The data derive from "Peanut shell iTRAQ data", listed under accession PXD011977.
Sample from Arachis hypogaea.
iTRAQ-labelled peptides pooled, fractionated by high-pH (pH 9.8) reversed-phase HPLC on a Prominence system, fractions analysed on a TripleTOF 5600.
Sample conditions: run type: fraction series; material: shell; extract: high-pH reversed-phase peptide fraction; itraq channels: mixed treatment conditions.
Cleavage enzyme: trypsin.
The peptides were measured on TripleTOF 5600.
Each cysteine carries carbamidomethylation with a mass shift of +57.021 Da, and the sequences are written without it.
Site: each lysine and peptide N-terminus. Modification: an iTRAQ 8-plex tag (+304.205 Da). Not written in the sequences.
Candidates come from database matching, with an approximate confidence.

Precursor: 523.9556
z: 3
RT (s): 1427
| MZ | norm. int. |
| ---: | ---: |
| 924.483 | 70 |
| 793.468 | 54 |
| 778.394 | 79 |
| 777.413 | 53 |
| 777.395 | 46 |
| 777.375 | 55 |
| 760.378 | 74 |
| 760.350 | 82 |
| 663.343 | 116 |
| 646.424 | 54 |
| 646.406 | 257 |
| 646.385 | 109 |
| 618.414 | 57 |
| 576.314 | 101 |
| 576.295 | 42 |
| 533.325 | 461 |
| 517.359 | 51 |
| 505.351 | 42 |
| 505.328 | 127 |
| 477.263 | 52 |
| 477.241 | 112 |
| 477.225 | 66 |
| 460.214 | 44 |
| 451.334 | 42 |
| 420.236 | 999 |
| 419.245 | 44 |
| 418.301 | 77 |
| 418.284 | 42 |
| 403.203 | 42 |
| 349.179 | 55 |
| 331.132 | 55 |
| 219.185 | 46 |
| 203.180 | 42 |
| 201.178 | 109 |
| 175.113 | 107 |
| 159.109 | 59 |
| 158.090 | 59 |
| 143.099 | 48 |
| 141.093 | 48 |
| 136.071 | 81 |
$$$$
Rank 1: DILFNSVQSSR (confidence 0.99)
Monoisotopic mass: 1568.8465 Da | Share of listed intensity explained: 62% | Backbone bonds with an ion: 8 of 10 | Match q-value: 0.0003 | Stretches of unproven order: S9-R11
Peak annotations:
ion	m/z
y1-NH3	158.09
y3	349.18
b1	420.24
y4-NH3	460.21
y4	477.24
a2	505.33
b2	533.33
y5	576.31
a3	618.41
b3	646.41
y6	663.34
y7-NH3	760.35
y7	777.38
b4	793.47